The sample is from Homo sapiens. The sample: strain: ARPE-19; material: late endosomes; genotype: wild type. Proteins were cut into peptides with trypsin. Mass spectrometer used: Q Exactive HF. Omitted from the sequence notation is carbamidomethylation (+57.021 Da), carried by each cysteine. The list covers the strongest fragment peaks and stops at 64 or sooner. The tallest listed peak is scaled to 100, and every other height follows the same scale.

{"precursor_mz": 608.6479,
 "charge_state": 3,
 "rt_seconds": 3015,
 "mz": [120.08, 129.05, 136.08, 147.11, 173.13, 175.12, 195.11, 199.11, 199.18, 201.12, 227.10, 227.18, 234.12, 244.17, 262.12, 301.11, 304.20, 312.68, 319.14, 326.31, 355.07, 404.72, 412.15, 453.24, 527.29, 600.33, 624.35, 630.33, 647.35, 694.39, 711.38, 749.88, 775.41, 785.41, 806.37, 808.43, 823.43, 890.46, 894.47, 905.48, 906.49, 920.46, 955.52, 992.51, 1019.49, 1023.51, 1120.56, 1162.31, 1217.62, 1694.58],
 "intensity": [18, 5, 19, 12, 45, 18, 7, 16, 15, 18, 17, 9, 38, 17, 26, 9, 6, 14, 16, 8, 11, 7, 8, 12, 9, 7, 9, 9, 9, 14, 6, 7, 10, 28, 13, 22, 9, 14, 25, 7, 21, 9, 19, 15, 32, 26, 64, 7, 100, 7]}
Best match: KYQEQELPPSPPSAPR
How sure: 90%
Modified residues: none
Formula: C81H126N22O26
Monoisotopic mass: 1822.9214 Da
Matched intensity: 16%
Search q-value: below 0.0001
Source protein: Ras-related protein R-Ras (RRAS, P10301)
Residues: 192-207
Protein's organism: Homo sapiens
Observed mass: 1822.922 Da
Matched peaks: 136.08 Imm-Y, 175.12 y_1, 312.68 y_6 2+, 404.72 y_8 2+, 453.24 y_9 2+, 527.29 y_5, 624.35 y_6, 711.38 y_7, 806.37 b_6, 808.43 y_8, 905.48 y_9